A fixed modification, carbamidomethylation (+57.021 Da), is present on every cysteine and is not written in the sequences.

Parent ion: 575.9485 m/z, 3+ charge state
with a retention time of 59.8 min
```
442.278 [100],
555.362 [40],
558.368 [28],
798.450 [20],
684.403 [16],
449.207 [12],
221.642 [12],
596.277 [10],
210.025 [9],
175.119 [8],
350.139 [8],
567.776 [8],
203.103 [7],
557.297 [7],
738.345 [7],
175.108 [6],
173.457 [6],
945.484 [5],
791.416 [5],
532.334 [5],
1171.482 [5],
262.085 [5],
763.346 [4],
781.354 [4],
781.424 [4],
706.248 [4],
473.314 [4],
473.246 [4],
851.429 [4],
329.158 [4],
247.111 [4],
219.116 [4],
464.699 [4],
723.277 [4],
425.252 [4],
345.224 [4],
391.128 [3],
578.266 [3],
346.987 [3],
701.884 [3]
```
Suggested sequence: TTM[Oxidation]VFGQM[Oxidation]NELPAVR
Match probability: 0.99
Mods: oxidation on M3 and oxidation on M8
Chemical formula: C73H120N20O24S2
Calculated mass: 1724.8226 Da
Precursor error: +0.6 ppm
Backbone bonds with an ion: 11 of 14
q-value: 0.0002
Protein match: ATP synthase subunit beta (atpD, Q3ZZT7)
Species: Dehalococcoides mccartyi
Neutral mass: 1724.824 Da
Residues the ladder does not order: G6-Q7, A13-V14
Fragment ions:
442.278,y4
555.362,y5
798.450,y7
684.403,y6
449.207,b4
221.642,y4++
596.277,b5
175.119,y1
350.139,b3
203.103,b2
175.108,a2
945.484,y8
1171.482,b10
262.085,M[Oxidation]N internal
763.346,b7-H2O
781.354,b7
781.424,y7-NH3
473.246,y8++
247.111,M[Oxidation]V internal
219.116,M[Oxidation]V-CO internal
425.252,y4-NH3
345.224,y3
391.128,M[Oxidation]NE internal
578.266,b5-H2O

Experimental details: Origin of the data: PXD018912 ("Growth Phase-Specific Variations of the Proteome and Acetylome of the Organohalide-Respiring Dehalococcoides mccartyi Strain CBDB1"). The sample derives from Dehalococcoides mccartyi CBDB1. Experimental condition: strain: CBDB1; material: cells; medium: carbonate-buffered synthetic medium with acetate, hydrogen and 1,2,3-trichlorobenzene. Peptides were generated by digestion with trypsin.